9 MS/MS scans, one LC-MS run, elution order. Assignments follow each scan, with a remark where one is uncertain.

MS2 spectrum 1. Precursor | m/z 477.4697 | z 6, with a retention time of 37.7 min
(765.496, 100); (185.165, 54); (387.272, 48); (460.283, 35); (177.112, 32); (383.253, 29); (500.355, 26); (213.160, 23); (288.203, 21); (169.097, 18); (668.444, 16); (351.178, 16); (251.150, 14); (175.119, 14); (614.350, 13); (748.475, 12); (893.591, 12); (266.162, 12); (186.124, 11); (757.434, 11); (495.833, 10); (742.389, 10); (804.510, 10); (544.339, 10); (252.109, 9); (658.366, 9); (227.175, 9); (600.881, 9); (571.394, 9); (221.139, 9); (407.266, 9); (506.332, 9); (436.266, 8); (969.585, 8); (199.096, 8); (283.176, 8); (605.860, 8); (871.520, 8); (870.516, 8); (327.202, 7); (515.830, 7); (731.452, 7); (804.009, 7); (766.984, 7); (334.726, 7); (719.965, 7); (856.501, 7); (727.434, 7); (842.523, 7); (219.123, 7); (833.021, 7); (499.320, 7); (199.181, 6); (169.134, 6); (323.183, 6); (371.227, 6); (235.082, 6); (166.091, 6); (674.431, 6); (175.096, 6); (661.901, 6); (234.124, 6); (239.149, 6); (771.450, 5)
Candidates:
#1 VLVNHPPLVVKPAPVVLH(cam)KPPAIVLR, 60%
#2 VLVNHPPLVVK(cam)PAPVVLHKPPAIVLR, 10%
The doubt is over which residue is modified.
Matched peaks for the first candidate:
  175.12 y1
  288.20 y2
  387.27 y3
  500.36 y4
  571.39 y5
  668.44 y6
  334.73 y6^2
  765.50 y7
  383.25 y7^2
  893.59 y8
  544.34 y9^2
  600.88 y10^2
  748.48 y13^2
  499.32 y13^3
  213.16 b2
  757.43 b7
  870.52 b8
  969.59 b9
  731.45 b14^2
  185.17 a2
  842.52 a8
  169.10 internal PA
  252.11 internal NH
  323.18 internal H(cam)K
  327.20 internal LVN
  351.18 internal VNH
  407.27 internal PPLV
  436.27 internal LH(cam)K
  506.33 internal PPLVV
  871.52 b8 M+1

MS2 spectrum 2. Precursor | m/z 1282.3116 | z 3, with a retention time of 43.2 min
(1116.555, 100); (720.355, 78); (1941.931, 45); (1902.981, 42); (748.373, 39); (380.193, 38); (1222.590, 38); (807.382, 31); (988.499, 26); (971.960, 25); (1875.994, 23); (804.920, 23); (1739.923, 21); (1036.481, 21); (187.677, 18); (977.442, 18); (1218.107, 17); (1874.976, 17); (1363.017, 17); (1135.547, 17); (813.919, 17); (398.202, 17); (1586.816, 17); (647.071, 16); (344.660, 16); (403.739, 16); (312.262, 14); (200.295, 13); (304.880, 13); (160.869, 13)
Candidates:
#1 AGYGPRWTVQPAGATLLYPGQNNYKAYVSPPEYSK via the M+1 peak, 60%
Matched peaks:
  720.36 y6
  807.38 y7
  1941.93 y17
  988.50 b9
  1116.56 b10
  813.92 b16^2
  1739.92 b17
  1902.98 b18
  748.37 b15-H2O^2
  804.92 b16-H2O^2
  1874.98 a18
  398.20 internal PAGAT
  1875.99 a18 M+1

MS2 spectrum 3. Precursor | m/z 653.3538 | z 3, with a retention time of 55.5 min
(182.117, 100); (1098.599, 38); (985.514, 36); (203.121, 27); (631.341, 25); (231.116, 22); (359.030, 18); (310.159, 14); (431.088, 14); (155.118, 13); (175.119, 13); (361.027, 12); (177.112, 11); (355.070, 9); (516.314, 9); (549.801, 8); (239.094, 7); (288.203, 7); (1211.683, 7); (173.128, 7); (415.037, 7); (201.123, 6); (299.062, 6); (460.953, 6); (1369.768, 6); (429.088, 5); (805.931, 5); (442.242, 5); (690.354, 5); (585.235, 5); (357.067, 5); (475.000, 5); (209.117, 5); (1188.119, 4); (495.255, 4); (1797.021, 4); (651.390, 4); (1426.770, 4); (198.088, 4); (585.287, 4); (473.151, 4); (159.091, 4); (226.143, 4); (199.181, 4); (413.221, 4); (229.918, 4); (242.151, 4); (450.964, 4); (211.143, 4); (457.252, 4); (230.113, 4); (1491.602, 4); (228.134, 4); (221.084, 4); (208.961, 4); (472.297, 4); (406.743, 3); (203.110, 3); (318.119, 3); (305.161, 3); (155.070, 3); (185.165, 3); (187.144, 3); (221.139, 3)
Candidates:
#1 VMVTTGGTILK(bio)DDILR, 90%
Matched peaks:
  175.12 y1
  288.20 y2
  516.31 y4
  631.34 y5
  985.51 y6
  1098.60 y7
  549.80 y7^2
  1211.68 y8
  1426.77 y11
  231.12 b2
  805.93 y13-H2O^2
  413.22 b4-H2O
  203.12 a2
  585.24 internal K(bio)DD

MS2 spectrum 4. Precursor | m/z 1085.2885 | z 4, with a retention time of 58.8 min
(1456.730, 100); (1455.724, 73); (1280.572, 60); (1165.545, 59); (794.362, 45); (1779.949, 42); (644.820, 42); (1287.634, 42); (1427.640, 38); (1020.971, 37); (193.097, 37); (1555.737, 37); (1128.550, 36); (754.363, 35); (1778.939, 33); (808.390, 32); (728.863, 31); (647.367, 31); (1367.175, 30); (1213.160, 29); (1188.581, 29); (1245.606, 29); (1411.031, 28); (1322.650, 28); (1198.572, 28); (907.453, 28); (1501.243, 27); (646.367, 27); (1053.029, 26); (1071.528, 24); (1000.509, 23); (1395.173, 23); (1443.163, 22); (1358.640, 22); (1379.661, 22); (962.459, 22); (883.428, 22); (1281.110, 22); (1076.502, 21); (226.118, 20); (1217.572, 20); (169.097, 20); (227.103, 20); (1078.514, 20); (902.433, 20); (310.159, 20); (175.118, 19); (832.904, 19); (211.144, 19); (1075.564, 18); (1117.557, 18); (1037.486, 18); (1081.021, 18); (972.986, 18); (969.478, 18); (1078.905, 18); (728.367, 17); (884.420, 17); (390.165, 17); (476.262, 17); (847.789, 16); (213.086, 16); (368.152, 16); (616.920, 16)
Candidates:
#1 YPDPLIHANDSVQVDIASGK(cam)ITDYIKFDSGNLC(cam)MITGGR, 30%
Matched peaks:
  175.12 y1
  794.36 y7
  1078.51 y10
  1165.55 y11
  1280.57 y12
  1427.64 y13
  1555.74 y14
  1081.02 y19^2
  1245.61 y22^2
  1281.11 y23^2
  1395.17 y25^2
  907.45 b8
  1322.65 b12
  832.90 b15^2
  646.37 internal PLIHAN

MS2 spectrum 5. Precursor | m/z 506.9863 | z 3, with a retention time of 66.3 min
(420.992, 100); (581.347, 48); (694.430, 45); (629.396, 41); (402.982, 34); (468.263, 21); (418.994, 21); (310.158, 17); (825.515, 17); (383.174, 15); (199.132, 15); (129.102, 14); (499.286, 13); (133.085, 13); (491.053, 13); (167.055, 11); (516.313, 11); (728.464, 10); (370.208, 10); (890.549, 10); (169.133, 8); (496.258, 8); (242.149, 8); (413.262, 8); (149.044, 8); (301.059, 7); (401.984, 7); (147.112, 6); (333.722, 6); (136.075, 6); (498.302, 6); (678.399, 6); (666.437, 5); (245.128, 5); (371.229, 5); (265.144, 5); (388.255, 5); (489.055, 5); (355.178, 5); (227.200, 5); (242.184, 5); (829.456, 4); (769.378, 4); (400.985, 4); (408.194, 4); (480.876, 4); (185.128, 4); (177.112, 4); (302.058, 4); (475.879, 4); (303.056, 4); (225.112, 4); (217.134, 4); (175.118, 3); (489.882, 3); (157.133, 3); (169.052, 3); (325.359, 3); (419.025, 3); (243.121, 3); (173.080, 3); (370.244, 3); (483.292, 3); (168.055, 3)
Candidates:
#1 LK(bio)ILPVLQQLK, 85%
Matched peaks:
  147.11 y1
  388.26 y3
  516.31 y4
  629.40 y5
  728.46 y6
  825.52 y7
  413.26 y7^2
  468.26 b2
  581.35 b3
  694.43 b4
  890.55 b6
  129.10 y1-H2O
  242.18 y2-H2O
  370.24 y3-H2O
  371.23 y3-NH3
  498.30 y4-H2O
  499.29 y4-NH3
  666.44 a4
  370.21 internal LQQ
  483.29 internal LQQL
  678.40 internal K(bio)ILP

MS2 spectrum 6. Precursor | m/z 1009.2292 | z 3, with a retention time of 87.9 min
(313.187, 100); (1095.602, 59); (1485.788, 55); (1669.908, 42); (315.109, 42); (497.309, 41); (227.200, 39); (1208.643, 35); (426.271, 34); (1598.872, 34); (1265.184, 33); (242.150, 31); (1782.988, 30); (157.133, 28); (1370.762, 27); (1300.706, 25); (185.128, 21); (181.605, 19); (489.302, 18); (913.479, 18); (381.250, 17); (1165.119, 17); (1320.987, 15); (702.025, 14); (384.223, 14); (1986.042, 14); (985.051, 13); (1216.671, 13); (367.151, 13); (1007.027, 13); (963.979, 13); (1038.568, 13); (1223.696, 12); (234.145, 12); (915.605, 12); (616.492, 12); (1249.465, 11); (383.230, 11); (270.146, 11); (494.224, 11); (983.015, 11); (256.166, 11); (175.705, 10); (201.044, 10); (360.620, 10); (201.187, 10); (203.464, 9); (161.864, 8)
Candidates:
#1 AIQLAISC(cam)LSSVLAIDFKPN(-nh3)GIEIGVVSK, 70%
Matched peaks:
  234.15 y2
  489.30 y5
  1095.60 y11
  1223.70 y12
  1370.76 y13
  1485.79 y14
  1598.87 y15
  1669.91 y16
  1782.99 y17
  985.05 y19^2
  1165.12 y22^2
  1208.64 y23^2
  1265.18 y24^2
  1300.71 y25^2
  185.13 b2
  313.19 b3
  426.27 b4
  497.31 b5
  157.13 a2
  242.15 internal IQ
  256.17 internal GVV
  494.22 internal PN(-nh3)GIE

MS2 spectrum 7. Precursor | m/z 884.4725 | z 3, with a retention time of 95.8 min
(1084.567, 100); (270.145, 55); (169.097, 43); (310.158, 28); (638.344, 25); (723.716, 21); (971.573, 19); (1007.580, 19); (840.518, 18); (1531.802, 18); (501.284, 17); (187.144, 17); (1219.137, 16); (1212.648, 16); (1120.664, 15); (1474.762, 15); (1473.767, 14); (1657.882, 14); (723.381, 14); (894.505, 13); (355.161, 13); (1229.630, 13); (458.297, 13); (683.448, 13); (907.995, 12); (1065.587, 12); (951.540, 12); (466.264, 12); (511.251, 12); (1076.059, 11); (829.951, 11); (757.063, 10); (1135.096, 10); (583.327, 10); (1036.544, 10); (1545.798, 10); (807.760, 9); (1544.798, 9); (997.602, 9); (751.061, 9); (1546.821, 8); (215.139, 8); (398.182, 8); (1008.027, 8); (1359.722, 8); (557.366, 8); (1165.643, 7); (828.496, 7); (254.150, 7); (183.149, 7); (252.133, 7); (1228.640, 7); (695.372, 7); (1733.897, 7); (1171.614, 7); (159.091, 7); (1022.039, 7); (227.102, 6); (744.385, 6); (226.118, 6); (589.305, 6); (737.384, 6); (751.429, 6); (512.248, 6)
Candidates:
#1 LTPATPGAEGVLANFFNSLLHK(bio)K, 90%
Matched peaks:
  501.28 y2
  751.43 y4
  951.54 y6
  1065.59 y7
  1212.65 y8
  1359.72 y9
  1473.77 y10
  737.38 y10^2
  1544.80 y11
  1657.88 y12
  1084.57 y18^2
  1135.10 y19^2
  1219.14 y21^2
  215.14 b2
  638.34 b7
  1076.06 b21^2
  466.26 b5-H2O
  187.14 a2
  226.12 internal PGA
  252.13 internal TPA-H2O
  270.15 internal TPA
  355.16 internal PGAE
  511.25 internal PGAEGV
  1474.76 y10 M+1
  1545.80 y11 M+1

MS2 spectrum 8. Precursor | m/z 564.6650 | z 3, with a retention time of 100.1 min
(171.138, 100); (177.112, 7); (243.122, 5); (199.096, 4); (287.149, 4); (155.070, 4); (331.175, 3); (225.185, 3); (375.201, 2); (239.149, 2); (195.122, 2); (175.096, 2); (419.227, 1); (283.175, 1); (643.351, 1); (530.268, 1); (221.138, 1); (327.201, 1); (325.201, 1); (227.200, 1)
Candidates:
#1 NPLQILVSAIINSGPR, 60%
Matched peaks:
  530.27 y5
  643.35 y6

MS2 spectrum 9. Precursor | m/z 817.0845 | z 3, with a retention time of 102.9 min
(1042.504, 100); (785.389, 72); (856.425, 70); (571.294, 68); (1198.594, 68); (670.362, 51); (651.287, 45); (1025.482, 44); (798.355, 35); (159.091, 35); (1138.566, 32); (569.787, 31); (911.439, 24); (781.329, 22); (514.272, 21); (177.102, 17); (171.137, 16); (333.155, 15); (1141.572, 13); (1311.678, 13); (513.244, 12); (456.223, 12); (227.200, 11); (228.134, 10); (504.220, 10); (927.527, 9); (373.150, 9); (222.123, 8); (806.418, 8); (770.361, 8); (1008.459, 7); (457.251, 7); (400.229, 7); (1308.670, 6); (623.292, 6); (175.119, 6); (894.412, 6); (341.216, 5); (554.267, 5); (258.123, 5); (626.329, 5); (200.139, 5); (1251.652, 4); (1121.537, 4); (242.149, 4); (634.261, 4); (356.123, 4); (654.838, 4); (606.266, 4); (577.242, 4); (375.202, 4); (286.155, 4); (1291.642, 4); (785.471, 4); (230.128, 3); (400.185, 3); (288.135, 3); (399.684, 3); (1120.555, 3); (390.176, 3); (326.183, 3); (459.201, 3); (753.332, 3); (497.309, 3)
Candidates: no confident match

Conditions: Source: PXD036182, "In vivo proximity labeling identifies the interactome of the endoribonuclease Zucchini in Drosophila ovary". Material from Drosophila melanogaster was analysed. Conditions of this sample: material: ovary; extract: streptavidin-enriched biotinylated peptides. Proteins were subjected to digestion with trypsin. Acquisition details: instrument Orbitrap Eclipse, fragmentation HCD.